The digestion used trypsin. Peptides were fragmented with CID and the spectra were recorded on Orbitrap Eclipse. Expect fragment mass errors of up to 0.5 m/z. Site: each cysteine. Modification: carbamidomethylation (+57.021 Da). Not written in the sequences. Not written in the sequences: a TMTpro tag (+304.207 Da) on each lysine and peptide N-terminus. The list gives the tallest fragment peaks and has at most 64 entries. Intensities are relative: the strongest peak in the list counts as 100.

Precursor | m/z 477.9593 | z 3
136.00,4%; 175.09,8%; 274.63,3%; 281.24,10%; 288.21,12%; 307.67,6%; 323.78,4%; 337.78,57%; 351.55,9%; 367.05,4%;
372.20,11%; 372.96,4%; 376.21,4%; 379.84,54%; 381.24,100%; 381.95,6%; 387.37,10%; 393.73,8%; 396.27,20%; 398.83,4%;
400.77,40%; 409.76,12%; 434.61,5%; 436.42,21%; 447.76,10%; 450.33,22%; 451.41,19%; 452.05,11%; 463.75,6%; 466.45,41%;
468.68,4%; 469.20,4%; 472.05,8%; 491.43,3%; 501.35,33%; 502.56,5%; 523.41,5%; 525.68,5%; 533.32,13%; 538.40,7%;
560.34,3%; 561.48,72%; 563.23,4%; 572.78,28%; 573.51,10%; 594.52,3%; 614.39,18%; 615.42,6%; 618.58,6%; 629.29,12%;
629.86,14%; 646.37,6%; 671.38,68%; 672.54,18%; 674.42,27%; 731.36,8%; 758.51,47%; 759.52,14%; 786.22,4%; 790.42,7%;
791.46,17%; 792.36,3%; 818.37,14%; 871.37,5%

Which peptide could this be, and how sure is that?
  AGQISGLNVLR: almost certain, 99%

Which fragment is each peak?
175.09 = y1 | 281.24 = b3^2 | 288.21 = y2 | 307.67 = y5^2 | 337.78 = b4^2 | 372.20 = b5-H2O^2 | 376.21 = b1 | 379.84 = y7^2 | 381.24 = b5^2 | 387.37 = y3 | 400.77 = b6-H2O^2 | 409.76 = b6^2 | 436.42 = y8^2 | 466.45 = b7^2 | 501.35 = y4 | 523.41 = b8^2 | 533.32 = a3 | 561.48 = b3 | 572.78 = b9^2 | 614.39 = y5 | 615.42 = y5+i | 629.86 = b10^2 | 671.38 = y6 | 672.54 = y6+i | 674.42 = b4 | 758.51 = y7 | 759.52 = y7+i | 818.37 = b6

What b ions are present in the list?
b1, b3, b4, b5, b6, b7, b8, b9 and b10.

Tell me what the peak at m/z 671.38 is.
m/z 671.38 is assigned as y6, that is, the last 6 residues (GLNVLR), charge 1+.